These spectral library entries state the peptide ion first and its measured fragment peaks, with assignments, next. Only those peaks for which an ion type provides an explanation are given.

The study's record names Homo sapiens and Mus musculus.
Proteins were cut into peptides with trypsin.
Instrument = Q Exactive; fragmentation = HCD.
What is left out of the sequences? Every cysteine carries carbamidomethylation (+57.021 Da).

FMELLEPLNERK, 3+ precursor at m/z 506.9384
120.081 -- 999 imm(F)
129.103 -- 199 y1-18
130.087 -- 74 y1-17
147.113 -- 103 y1
251.121 -- 597 a2
279.116 -- 134 b2
303.215 -- 66 y2
338.209 -- 74 int ELL-18
356.219 -- 111 int ELL
374.175 -- 93 int MEL
378.722 -- 380 y6^2
408.158 -- 91 b3
434.238 -- 174 y7-18^2
443.240 -- 63 y7^2
499.788 -- 62 y8^2
521.242 -- 45 b4
529.275 -- 48 y4-17
546.300 -- 181 y4
556.325 -- 59 y9^2
611.843 -- 86 y10-18^2
620.852 -- 57 y10^2
659.386 -- 97 y5
739.407 -- 61 y6-17
756.436 -- 913 y6
867.469 -- 54 y7-18
885.478 -- 253 y7
998.565 -- 156 y8
How sure: secure, 99%

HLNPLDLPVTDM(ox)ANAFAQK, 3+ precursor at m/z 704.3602
147.113 -- 374 y1
251.150 -- 168 b2
329.182 -- 188 y3-17
365.193 -- 211 b3
493.278 -- 157 y4
678.355 -- 240 y6
690.357 -- 670 b6
749.401 -- 274 y7
803.443 -- 999 b7
896.438 -- 143 y8
1048.511 -- 187 y10-64
1112.507 -- 256 y10
How sure: secure, 98%

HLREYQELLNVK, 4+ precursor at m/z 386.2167
110.072 -- 483 imm(H)
129.103 -- 504 y1-18
130.087 -- 328 y1-17
136.076 -- 438 imm(Y)
147.113 -- 436 y1
223.156 -- 78 a2
228.135 -- 324 int LN
246.181 -- 248 y2
251.150 -- 112 b2
343.198 -- 176 y3-17
350.185 -- 193 b5^2
360.225 -- 323 y3
405.698 -- 118 b6-17^2
414.212 -- 788 b6^2
469.727 -- 158 b7-18^2
470.221 -- 211 b7-17^2
473.308 -- 539 y4
478.733 -- 999 b7^2
535.274 -- 99 b8^2
586.395 -- 82 y5
699.359 -- 91 b5
827.417 -- 133 b6
How sure: secure, 99%